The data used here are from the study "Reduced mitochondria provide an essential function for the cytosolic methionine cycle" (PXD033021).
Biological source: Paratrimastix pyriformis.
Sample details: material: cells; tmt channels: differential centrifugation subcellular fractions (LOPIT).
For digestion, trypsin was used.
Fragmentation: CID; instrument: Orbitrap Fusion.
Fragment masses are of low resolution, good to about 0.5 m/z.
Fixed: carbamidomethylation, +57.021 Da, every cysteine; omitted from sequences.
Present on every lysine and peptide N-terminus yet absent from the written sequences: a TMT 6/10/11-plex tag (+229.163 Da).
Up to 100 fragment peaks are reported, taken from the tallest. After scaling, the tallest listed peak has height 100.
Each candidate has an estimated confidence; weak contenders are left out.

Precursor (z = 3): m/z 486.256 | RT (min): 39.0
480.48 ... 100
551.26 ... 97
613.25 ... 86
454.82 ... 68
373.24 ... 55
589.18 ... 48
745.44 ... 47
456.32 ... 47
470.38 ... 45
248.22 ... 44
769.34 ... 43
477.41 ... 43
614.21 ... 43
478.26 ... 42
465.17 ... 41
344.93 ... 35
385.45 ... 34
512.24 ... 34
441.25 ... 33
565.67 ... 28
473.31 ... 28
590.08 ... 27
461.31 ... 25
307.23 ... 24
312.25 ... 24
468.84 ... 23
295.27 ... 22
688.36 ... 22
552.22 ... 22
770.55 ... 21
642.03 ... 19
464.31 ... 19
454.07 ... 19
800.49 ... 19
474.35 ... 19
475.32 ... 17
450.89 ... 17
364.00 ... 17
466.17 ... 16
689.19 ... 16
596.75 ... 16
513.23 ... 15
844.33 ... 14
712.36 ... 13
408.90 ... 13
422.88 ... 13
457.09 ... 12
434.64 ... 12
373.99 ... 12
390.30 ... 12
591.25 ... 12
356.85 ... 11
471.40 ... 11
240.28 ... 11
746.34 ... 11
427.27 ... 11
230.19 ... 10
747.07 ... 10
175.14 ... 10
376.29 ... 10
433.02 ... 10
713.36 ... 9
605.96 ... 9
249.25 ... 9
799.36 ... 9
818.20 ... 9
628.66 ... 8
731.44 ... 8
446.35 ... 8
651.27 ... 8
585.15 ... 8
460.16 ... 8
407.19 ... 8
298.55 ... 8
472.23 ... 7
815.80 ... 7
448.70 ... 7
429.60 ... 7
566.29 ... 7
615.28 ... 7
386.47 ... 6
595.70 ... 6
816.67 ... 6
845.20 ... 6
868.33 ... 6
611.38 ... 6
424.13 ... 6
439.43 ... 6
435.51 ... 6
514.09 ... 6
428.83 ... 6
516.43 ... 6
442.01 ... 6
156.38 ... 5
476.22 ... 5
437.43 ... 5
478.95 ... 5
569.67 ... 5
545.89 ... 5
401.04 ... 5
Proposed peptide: CAQVGVTAEHR
Certainty: secure
Modified residues: only the fixed ones
Chemical formula: C57[13C]4H102N19[15N]O19S
Bonds covered: 10 of 10
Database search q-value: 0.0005
Order not shown by the fragments: none
Ions assigned: {"y1": 175.14, "y5++": 307.23, "y2": 312.25, "y6++ or y10+++": 356.85, "b5++": 373.24, "y7++": 385.45, "b1": 390.30, "b6++": 422.88, "y3": 441.25, "b2": 461.31, "b7++": 473.31, "precursor-H2O+++": 480.48, "y4": 512.24, "y4 isotope": 513.23, "b3": 589.18, "y5": 613.25, "y5 isotope": 614.21, "b10++": 642.03, "b4": 688.36, "y6": 712.36, "b5": 745.44, "b5 isotope": 746.34, "y7": 769.34, "b6": 844.33, "b6 isotope": 845.20, "y8": 868.33}